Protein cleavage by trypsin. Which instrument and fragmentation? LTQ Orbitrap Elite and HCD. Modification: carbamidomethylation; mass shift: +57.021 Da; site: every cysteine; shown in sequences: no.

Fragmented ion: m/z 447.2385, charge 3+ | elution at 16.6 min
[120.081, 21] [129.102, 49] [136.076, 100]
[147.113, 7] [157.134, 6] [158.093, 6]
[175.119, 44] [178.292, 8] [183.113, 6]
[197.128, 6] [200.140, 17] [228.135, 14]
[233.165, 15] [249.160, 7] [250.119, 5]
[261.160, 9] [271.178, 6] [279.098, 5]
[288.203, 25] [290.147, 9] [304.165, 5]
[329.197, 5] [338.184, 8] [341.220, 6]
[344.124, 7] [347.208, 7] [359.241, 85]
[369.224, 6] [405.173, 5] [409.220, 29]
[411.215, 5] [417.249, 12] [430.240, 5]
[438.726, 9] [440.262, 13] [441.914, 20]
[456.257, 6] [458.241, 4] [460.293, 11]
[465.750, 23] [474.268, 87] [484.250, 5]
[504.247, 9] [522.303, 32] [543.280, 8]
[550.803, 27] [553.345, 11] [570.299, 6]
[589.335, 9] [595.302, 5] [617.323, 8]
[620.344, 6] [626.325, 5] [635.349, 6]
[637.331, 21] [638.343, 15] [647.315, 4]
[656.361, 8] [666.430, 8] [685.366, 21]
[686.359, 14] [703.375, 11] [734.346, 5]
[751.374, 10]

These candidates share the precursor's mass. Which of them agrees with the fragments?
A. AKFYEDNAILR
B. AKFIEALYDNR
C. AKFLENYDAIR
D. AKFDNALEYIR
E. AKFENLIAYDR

Chosen: C (AKFLENYDAIR). Matching the b and y ions to the spectrum gives 4 for A, 6 for B, 11 for C, 5 for D and 6 for E.

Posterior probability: 98%
Peaks accounted for:
136.076  Y immonium
474.268  y4
359.241  y3
175.119  y1
288.203  y2
637.331  y5
685.366  b6-H2O
120.081  F immonium
200.140  b2
233.165  int. FL-CO
460.293  b4
703.375  b6
751.374  y6
504.247  int. FLEN
589.335  b5
261.160  int. FL
347.208  b3
456.257  y4-H2O
271.178  y2-NH3
183.113  b2-NH3
158.093  y1-NH3
626.325  y10-NH3^2
734.346  y6-NH3
329.197  b3-H2O
279.098  int. YD
Probably mixed in: SKTPEIYLAYR, charge 3, m/z 447.58; its peaks: y2 338.184, y3 409.220, y4 522.303, b5 543.280, b6 656.361